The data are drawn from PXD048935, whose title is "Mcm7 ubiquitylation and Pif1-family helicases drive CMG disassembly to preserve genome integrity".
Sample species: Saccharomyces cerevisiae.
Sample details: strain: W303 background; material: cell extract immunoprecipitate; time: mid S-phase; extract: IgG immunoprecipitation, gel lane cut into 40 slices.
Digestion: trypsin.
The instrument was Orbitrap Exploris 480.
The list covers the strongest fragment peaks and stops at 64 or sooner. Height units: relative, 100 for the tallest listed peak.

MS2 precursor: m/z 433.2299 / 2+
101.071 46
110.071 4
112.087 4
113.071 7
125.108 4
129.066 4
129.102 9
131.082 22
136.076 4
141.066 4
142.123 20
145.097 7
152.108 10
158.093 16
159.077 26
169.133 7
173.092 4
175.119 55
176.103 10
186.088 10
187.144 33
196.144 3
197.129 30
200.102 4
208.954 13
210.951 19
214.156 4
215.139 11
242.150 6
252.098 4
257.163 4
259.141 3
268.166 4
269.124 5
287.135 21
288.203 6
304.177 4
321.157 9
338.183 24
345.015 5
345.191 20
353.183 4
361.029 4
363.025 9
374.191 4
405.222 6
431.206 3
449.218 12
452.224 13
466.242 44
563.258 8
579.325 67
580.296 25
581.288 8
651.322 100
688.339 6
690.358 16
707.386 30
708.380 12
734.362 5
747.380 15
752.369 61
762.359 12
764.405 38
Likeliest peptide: TGQIQYR
Reliability: 99%
Modified residues: none
Theoretical neutral mass: 864.4454 Da
Precursor error: -0.1 ppm
Share of listed intensity explained: 48%
Residues whose order the peaks leave open: none
Peak identities: 579.325 y4; 175.119 y1; 101.071 imm. Q; 466.242 y3; 764.405 y6; 707.386 y5; 159.077 b2; 338.183 y2; 131.082 a2; 287.135 b3; 158.093 y1-NH3; 690.358 y5-NH3; 747.380 y6-NH3; 449.218 y3-NH3; 186.088 internal GQ; 321.157 y2-NH3; 242.150 internal QI; 269.124 b3-H2O; 136.076 imm. Y; 112.087 imm. R-NH3; 214.156 internal QI-CO; 141.066 b2-H2O; 374.191 y6-NH3^2+; 259.141 a3